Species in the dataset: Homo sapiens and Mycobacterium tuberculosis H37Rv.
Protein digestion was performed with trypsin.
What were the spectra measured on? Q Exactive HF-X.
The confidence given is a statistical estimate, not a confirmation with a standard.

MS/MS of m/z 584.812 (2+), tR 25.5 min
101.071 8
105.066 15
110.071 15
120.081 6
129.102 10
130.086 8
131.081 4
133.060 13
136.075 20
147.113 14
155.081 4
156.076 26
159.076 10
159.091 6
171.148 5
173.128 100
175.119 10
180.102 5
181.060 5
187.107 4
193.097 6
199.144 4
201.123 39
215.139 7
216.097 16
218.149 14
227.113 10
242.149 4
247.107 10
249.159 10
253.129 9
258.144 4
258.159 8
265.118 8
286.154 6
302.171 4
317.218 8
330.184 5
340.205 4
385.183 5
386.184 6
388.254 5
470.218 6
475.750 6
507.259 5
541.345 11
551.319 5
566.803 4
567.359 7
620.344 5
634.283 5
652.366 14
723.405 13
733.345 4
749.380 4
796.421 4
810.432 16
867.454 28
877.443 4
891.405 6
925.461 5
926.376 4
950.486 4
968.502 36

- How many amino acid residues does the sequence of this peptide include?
  Residues: 12.

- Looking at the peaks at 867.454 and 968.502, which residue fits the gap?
  The residue matching the gap of 101.048 is threonine (T), residue mass 101.048.

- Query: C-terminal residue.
  The residue is lysine (K).

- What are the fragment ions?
    129.10 y1-H2O
  130.09 y1-NH3
  131.08 internal TG-CO
  136.08 imm Y
  147.11 y1
  159.08 internal TG
  173.13 a2
  201.12 b2
  215.14 internal LT
  216.10 internal GSA
  218.15 y2
  242.15 internal AVA
  247.11 internal TY-H2O
  265.12 internal TY
  302.17 b3
  317.22 y3
  388.25 y4
  475.75 y10-H2O++
  551.32 y5
  652.37 y6
  723.41 y7
  810.43 y8
  867.45 y9
  950.49 y10-H2O
  968.50 y10

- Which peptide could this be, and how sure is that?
  SLTGSATYAVAK 0.99

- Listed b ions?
  b2 and b3.

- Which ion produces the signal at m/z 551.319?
  m/z 551.319 is identified as y5, representing the last 5 residues (YAVAK), charge 1+.